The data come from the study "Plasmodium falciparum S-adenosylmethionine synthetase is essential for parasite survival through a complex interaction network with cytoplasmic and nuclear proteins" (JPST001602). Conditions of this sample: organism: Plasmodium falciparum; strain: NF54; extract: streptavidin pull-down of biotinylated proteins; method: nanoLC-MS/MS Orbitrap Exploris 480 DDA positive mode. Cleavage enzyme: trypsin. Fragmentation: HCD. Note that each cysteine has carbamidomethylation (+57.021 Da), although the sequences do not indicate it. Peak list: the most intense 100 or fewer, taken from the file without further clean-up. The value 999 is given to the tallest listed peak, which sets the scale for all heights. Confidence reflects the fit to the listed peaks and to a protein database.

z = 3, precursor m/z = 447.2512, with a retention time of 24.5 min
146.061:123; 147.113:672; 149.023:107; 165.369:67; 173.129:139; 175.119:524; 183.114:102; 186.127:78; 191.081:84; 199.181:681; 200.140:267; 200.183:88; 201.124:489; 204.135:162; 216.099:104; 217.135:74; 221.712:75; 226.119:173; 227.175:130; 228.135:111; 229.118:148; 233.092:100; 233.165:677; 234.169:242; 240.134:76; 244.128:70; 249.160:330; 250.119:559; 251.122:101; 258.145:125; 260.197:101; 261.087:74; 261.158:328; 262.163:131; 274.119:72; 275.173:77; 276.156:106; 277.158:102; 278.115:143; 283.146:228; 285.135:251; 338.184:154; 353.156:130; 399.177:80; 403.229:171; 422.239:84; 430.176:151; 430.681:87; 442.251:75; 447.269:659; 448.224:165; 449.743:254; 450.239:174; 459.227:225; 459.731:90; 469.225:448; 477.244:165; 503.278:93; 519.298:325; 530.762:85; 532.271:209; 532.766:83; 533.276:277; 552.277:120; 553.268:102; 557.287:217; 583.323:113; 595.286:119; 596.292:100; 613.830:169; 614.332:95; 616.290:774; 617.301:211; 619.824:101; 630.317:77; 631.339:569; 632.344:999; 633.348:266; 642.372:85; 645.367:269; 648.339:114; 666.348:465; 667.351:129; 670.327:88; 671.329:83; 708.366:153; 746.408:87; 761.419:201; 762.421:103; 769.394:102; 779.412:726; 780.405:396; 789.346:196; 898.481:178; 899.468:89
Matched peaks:
147.113 → y(1)+
275.173 → y(2)+
422.239 → y(3)+
519.298 → y(4)+
648.339 → y(5)+
761.419 → y(6)+
898.481 → y(7)+
449.743 → y(7)++
557.287 → y(9)++
613.830 → y(10)++
227.175 → b(2)+
258.145 → y(2)-NH3+
630.317 → y(5)-H2O+
199.181 → a(2)+
200.183 → a(2)+ isotope
614.332 → y(10)++ isotope
762.421 → y(6)+ isotope
Suggested sequence: ILSQHLEPFQK, 0.99
PTMs: none | Formula: C62H98N16O17 | Backbone bonds with an ion: 9 of 10 | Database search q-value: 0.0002 | Measured neutral mass: 1338.732 Da